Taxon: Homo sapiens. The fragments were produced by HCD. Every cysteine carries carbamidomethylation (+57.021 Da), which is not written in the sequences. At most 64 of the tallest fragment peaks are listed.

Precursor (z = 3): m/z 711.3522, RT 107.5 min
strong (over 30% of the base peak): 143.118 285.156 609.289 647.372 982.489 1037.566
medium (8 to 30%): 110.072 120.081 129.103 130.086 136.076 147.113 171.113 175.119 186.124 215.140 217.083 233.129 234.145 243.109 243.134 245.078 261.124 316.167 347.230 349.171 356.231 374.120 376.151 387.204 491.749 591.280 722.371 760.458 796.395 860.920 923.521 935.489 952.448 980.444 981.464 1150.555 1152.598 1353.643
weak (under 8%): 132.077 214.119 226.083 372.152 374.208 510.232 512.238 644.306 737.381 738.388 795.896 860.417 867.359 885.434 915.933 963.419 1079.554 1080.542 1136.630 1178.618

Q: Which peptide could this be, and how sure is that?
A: AVNQEVSDHGLPYLPYDSK
Certainty: near certain, 99%
Alternatives: none in contention

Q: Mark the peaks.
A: immonium H (110.072); y1-H2O (129.103); y1-NH3 (130.086); immonium Y (136.076); a2 (143.118); y1 (147.113); b2 (171.113); int(VN-CO) (186.124); int(VN) (214.119); int(PY-CO) (233.129); y2 (234.145); int(NQ) (243.109); int(PY) (261.124); b3 (285.156); y3 (349.171); int(NQE) (372.152); int(LPY) (374.208); int(PYD) (376.151); y8²⁺ (491.749); b10-H2O²⁺ (510.232); y4 (512.238); y5-H2O (591.280); y5 (609.289); y6 (722.371); y14²⁺ (795.896); y14²⁺ isotope (796.395); y15²⁺ (860.417); y15²⁺ isotope (860.920); y7 (885.434); y16-NH3²⁺ (915.933); a9 (952.448); b9-NH3 (963.419); b9 (980.444); y17²⁺ (981.464); y8 (982.489); b11 (1150.555); y10 (1152.598)